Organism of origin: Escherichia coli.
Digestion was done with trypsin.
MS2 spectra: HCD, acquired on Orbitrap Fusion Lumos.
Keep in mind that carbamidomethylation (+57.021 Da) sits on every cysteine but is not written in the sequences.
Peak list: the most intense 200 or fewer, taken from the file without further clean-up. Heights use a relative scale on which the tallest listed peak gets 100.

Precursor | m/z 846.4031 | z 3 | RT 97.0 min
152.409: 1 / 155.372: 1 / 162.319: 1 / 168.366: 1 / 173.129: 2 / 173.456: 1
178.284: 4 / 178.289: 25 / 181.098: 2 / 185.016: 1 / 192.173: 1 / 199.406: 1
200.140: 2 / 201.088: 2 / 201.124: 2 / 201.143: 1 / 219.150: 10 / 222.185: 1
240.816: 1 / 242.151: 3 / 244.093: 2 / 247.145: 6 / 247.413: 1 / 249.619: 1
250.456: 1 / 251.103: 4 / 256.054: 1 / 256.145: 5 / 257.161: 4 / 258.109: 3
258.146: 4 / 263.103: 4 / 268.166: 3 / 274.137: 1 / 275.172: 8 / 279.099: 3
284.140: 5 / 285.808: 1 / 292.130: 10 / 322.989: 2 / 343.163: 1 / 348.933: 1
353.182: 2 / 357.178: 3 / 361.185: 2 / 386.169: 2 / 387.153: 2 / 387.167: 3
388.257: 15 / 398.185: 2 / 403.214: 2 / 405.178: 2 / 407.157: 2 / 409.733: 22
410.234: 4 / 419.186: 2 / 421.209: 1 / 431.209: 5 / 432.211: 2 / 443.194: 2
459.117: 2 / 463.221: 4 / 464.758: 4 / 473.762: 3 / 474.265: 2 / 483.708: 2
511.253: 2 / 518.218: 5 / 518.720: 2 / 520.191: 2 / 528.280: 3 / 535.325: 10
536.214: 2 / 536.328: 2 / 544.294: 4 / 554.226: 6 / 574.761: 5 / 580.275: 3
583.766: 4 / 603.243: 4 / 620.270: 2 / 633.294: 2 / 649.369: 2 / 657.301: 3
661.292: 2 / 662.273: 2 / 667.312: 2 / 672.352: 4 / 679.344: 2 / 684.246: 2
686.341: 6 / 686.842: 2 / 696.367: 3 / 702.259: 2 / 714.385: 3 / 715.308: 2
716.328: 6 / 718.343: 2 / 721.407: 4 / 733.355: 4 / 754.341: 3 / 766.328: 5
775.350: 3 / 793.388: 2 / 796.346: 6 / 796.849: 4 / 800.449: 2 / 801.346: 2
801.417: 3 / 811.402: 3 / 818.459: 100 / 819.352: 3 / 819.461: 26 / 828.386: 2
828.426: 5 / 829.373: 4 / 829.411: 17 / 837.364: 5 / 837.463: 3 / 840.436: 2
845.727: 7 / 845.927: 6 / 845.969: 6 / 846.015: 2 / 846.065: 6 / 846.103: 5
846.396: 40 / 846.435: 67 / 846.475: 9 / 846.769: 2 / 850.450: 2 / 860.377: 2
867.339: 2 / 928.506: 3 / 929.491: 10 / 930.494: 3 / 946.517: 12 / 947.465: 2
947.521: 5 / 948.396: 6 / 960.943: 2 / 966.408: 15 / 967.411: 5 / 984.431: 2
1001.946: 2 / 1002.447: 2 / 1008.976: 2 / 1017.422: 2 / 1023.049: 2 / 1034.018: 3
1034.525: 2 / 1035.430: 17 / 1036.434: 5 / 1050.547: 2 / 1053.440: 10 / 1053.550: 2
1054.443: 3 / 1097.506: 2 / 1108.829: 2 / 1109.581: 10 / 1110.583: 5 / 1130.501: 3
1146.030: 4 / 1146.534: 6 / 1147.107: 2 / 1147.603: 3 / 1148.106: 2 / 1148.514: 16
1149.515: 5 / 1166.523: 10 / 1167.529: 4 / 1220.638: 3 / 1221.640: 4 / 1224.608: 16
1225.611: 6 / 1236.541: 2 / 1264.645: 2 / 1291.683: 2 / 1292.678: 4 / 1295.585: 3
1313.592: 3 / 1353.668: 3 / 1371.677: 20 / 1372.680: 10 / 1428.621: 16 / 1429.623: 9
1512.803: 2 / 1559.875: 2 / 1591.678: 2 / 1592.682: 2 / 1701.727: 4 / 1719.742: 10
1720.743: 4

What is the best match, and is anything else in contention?
VFSSTEDAESIFDYQPWFIQK
Estimated probability: 0.99
Lower-ranked matches: nothing close

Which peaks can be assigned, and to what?
173.129 is int. SI-CO, 201.088 is int. AE, 201.124 is int. SI, 219.150 is a2, 242.151 is int. IQ, 247.145 is b2, 251.103 is int. DY-CO, 256.145 is int. PW-CO, 257.161 is y2-H2O, 258.146 is y2-NH3, 263.103 is int. FD, 268.166 is y4²⁺, 275.172 is y2, 279.099 is int. DY, 284.140 is int. PW, 292.130 is int. YQ, 388.257 is y3, 407.157 is int. DYQ, 409.733 is y6²⁺, 410.234 is y6²⁺ isotope, 421.209 is b4, 431.209 is int. PWF, 432.211 is int. PWF isotope, 463.221 is int. SIFD, 473.762 is y7²⁺, 474.265 is y7²⁺ isotope, 535.325 is y4, 536.328 is y4 isotope, 544.294 is int. PWFI, 554.226 is int. FDYQ, 633.294 is b6-H2O, 672.352 is int. PWFIQ, 686.341 is y10²⁺, 686.842 is y10²⁺ isotope, 721.407 is y5, 766.328 is b7, 818.459 is y6, 819.352 is b8-H2O, 819.461 is y6 isotope, 837.364 is b8, 929.491 is y7-NH3, 930.494 is y7-NH3 isotope, 946.517 is y7, 947.521 is y7 isotope, 948.396 is b9-H2O, 966.408 is b9, 967.411 is b9 isotope, 1035.430 is b10-H2O, 1036.434 is b10-H2O isotope, 1053.440 is b10, 1054.443 is b10 isotope, 1109.581 is y8, 1110.583 is y8 isotope, 1146.030 is y19²⁺, 1146.534 is y19²⁺ isotope, 1148.514 is b11-H2O, 1149.515 is b11-H2O isotope, 1166.523 is b11, 1167.529 is b11 isotope, 1224.608 is y9, 1225.611 is y9 isotope, 1295.585 is b12-H2O, 1313.592 is b12, 1353.668 is y10-H2O, 1371.677 is y10, 1372.680 is y10 isotope, 1428.621 is b13, 1429.623 is b13 isotope, 1591.678 is b14, 1592.682 is b14 isotope, 1701.727 is b15-H2O, 1719.742 is b15, 1720.743 is b15 isotope

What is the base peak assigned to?
Assignment for m/z 818.459: y6, i.e. the last 6 residues (PWFIQK), charge 1+.